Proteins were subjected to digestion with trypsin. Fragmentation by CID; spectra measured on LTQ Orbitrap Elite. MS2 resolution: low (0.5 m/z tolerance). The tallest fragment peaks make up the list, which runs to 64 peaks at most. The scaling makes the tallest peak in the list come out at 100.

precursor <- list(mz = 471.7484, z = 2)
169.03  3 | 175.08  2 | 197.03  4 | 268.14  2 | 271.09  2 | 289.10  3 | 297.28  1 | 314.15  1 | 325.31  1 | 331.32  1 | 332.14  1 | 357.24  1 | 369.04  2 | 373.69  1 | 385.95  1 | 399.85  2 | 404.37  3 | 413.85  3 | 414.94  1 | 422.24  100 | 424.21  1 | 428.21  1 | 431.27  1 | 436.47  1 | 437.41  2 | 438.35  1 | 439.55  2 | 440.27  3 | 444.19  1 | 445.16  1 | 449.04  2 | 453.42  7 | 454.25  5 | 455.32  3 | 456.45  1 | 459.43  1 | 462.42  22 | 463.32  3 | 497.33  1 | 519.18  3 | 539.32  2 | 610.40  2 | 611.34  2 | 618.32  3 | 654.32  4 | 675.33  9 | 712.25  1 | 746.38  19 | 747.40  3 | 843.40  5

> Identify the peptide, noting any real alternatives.
1. VPAGVDDAAK, very strong

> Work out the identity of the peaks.
y9++ (422.24), prec-H2O++ (462.42), y8 (746.38), y7 (675.33), y9 (843.40), b7 (654.32), b2 (197.03), a2 (169.03), y4 (404.37), y3 (289.10), y6 (618.32), y5 (519.18), y8 13C (747.40), y3-H2O (271.09)

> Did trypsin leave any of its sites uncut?
The peptide contains none.

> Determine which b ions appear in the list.
b2 and b7.